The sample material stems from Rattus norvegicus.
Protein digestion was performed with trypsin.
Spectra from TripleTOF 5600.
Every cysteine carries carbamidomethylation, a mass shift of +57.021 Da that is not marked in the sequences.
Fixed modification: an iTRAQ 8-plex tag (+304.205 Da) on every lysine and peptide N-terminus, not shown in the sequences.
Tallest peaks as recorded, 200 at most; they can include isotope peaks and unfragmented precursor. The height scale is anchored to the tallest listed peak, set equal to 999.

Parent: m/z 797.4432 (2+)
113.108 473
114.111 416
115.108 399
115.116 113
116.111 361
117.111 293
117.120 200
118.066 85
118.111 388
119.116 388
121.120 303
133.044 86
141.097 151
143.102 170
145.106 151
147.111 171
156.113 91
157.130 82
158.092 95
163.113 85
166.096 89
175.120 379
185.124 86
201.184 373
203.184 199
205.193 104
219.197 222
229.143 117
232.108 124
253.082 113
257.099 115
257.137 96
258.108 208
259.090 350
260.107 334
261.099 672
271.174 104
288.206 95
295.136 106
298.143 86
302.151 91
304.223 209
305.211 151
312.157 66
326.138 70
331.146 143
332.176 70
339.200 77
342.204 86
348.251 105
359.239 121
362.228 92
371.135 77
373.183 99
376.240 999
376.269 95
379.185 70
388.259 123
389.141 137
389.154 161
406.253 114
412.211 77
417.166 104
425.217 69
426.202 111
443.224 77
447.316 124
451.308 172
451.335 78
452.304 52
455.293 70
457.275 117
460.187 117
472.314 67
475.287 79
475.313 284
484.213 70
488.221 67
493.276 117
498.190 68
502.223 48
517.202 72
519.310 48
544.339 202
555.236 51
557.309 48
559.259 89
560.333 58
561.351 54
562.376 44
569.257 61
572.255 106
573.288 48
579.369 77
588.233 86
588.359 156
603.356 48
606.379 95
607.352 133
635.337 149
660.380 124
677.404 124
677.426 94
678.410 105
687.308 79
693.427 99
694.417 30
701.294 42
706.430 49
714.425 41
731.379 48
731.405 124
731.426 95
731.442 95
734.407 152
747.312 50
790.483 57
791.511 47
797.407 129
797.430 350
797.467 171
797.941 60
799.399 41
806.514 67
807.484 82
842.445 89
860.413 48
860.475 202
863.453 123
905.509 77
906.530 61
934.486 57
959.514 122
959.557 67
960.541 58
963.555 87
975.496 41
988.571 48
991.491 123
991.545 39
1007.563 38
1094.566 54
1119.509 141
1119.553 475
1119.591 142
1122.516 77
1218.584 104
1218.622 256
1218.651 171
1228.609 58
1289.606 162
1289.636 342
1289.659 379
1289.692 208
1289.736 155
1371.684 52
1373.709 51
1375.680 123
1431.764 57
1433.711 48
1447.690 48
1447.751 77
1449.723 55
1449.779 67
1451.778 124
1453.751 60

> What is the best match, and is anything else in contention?
AVCVEAGMIALR
Confidence: 99%

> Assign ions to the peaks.
376.240 b1, 1119.553 y10, 113.108 reporter ion, 114.111 reporter ion, 115.108 reporter ion, 118.111 reporter ion, 119.116 reporter ion, 175.120 y1, 116.111 reporter ion, 797.430 precursor++, 121.120 reporter ion, 117.111 reporter ion, 475.313 b2, 1218.622 y11, 258.108 int. EAG, 860.475 y8, 117.120 reporter ion, 734.407 b4, 305.211 tag ion, 635.337 b3, 607.352 a3, 447.316 a2, 660.380 y6, 863.453 b5, 991.491 b7, 959.514 y9, 359.239 y3, 115.116 reporter ion, 348.251 a1, 271.174 y2-NH3, 158.092 y1-NH3, 288.206 y2, 731.426 y7, 302.151 int. GMI, 842.445 y8-H2O, 342.204 y3-NH3, 455.293 y4-NH3, 472.314 y4, 934.486 b6, 603.356 y5

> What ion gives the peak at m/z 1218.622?
The peak at m/z 1218.622 belongs to y11, i.e. the last 11 residues (VCVEAGMIALR), charge 1+.

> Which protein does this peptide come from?
26S proteasome regulatory subunit 6A (Psmc3, Q63569), residues 398 to 409.

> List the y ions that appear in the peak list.
y1, y2, y3, y4, y5, y6, y7, y8, y9, y10 and y11.